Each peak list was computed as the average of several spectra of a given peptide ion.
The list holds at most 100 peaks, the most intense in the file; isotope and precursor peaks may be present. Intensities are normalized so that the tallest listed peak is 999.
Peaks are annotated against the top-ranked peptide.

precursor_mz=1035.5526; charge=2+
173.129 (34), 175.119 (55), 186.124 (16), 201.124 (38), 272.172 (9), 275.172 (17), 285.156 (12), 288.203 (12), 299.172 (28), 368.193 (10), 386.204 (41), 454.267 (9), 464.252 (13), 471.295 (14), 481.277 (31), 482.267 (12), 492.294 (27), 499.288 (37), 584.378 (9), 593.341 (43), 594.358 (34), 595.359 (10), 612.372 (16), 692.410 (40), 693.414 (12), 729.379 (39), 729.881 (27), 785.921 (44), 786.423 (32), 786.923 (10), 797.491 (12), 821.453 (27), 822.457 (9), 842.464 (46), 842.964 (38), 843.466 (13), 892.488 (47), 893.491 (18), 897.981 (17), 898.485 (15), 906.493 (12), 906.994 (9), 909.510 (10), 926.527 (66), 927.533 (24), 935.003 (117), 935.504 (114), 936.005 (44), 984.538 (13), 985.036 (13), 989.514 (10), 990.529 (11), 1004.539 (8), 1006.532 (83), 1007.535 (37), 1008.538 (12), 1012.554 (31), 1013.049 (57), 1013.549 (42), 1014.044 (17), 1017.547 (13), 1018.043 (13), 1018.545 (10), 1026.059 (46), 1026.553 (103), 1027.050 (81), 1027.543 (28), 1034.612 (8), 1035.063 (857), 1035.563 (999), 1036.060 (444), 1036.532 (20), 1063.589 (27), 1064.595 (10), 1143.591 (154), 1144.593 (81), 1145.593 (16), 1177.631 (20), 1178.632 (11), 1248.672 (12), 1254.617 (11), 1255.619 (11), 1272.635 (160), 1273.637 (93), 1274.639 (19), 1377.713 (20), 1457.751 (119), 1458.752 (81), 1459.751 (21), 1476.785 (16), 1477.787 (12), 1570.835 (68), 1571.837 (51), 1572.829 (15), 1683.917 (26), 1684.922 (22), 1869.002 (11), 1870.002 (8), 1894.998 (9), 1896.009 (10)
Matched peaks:
| m/z | ion |
|---|---|
| 173.129 | a2 |
| 175.119 | y1 |
| 201.124 | b2 |
| 285.156 | VGQ internal |
| 288.203 | y2 |
| 299.172 | GQL internal |
| 368.193 | b4-H2O |
| 386.204 | b4 |
| 471.295 | a5 |
| 481.277 | b5-H2O |
| 492.294 | y4 |
| 499.288 | b5 |
| 584.378 | a6 |
| 593.341 | y5 |
| 594.358 | b6-H2O |
| 595.359 | b6-H2O M+1 |
| 612.372 | b6 |
| 692.410 | y6 |
| 693.414 | y6 M+1 |
| 821.453 | y7 |
| 822.457 | y7 M+1 |
| 892.488 | y8 |
| 893.491 | y8 M+1 |
| 897.981 | y15-H2O²⁺ |
| 898.485 | y15-H2O²⁺ M+1 |
| 909.510 | b8-H2O |
| 989.514 | y9-NH3 |
| 990.529 | y9-NH3 M+1 |
| 1006.532 | y9 |
| 1007.535 | y9 M+1 |
| 1008.538 | y9 M+2 |
| 1026.553 | p-H2O²⁺ |
| 1027.050 | p-H2O²⁺ M+1 |
| 1027.543 | p-H2O²⁺ M+2 |
| 1035.563 | p²⁺ |
| 1036.060 | p²⁺ M+1 |
| 1143.591 | y10 |
| 1144.593 | y10 M+1 |
| 1145.593 | y10 M+2 |
| 1254.617 | y11-H2O |
| 1255.619 | y11-NH3 |
| 1272.635 | y11 |
| 1273.637 | y11 M+1 |
| 1274.639 | y11 M+2 |
Suggested sequence: TVGQLLK(cm)EHNAEVTGFIR
How sure: high
From protein: Elongation factor Ts (tsf, P0A6P1)

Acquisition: The sample is from Escherichia coli. Note that fragmentation was by HCD.